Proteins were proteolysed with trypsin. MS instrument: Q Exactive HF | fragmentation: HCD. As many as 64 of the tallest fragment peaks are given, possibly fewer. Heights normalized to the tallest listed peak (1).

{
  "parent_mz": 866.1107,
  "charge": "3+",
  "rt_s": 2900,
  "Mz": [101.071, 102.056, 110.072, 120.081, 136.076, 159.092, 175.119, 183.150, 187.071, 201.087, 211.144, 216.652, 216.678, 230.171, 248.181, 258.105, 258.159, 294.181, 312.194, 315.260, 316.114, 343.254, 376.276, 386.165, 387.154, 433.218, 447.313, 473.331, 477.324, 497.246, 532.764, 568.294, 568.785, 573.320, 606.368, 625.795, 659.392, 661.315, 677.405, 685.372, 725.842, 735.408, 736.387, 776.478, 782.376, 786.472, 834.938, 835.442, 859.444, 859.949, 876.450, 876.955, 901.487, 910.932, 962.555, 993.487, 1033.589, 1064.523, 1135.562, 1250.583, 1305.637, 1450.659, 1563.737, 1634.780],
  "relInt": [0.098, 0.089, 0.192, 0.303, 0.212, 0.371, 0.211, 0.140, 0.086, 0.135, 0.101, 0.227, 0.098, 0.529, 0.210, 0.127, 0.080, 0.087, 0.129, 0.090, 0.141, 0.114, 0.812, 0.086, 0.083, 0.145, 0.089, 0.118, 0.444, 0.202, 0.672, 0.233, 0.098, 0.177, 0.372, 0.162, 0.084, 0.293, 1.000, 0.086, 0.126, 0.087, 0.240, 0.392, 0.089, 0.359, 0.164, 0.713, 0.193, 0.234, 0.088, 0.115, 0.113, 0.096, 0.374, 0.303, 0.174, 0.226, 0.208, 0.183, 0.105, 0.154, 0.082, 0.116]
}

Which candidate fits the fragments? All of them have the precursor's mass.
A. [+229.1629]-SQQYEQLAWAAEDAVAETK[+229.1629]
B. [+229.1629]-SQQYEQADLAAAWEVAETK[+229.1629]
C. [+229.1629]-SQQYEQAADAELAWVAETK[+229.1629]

Option C, [+229.1629]-SQQYEQAADAELAWVAETK[+229.1629].

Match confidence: 90%
Peaks accounted for:
677.405: y4
376.276: y1
230.171: cleaved tag
477.324: y2
776.478: y5
962.555: y6
606.368: y3
159.092: W immonium
993.487: b6
736.387: b4
1064.523: b7
136.076: Y immonium
1135.562: b8
1250.583: b9
573.320: b3
1033.589: y7
1450.659: b11
316.114: internal DAE
201.087: internal AE
1634.780: b13
101.071: Q immonium
102.056: E immonium
187.071: internal AD
386.165: internal QAAD
659.392: y4-H2O
387.154: internal ADAE
1563.737: b12